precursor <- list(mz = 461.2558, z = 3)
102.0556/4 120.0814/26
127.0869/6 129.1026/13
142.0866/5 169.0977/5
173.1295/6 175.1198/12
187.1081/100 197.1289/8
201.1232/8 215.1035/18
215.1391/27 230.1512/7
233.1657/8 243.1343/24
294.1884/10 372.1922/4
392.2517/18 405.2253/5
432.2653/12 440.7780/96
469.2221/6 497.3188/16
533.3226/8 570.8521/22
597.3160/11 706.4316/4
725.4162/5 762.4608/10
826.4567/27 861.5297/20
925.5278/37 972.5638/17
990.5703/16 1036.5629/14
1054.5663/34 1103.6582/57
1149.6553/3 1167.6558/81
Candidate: DVLEVTKKFM(+15.99)R (prob. 0.99)
Mods: oxidation on M10
Molecular formula: C61H104N16O18S
Error: +1.5 ppm
Matched intensity: 70%
Bonds covered: 8 of 10
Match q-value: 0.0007
Neutral mass: 1380.746 Da
Assignments:
- 175.1198: y1
- 469.2221: y3
- 597.3160: y4
- 725.4162: y5
- 826.4567: y6
- 925.5278: y7
- 1054.5663: y8
- 1167.6558: y9
- 215.1035: b2
- 533.3226: y4-CH4SO
- 762.4608: y6-CH4SO
- 405.2253: y6-NH3++
- 861.5297: y7-CH4SO
- 990.5703: y8-CH4SO
- 1036.5629: y8-H2O
- 1103.6582: y9-CH4SO
- 1149.6553: y9-H2O
- 187.1081: a2
- 173.1295: internal VT-CO
- 201.1232: internal VT
- 215.1391: internal LE-CO
- 230.1512: internal TK
- 243.1343: internal LE
- 102.0556: immonium E
- 120.0814: immonium F

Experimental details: Sample: Homo sapiens. Sample details: extract: MHC class I immunoprecipitated peptides. No protease was added before measurement. Note that the instrument was orbitrap.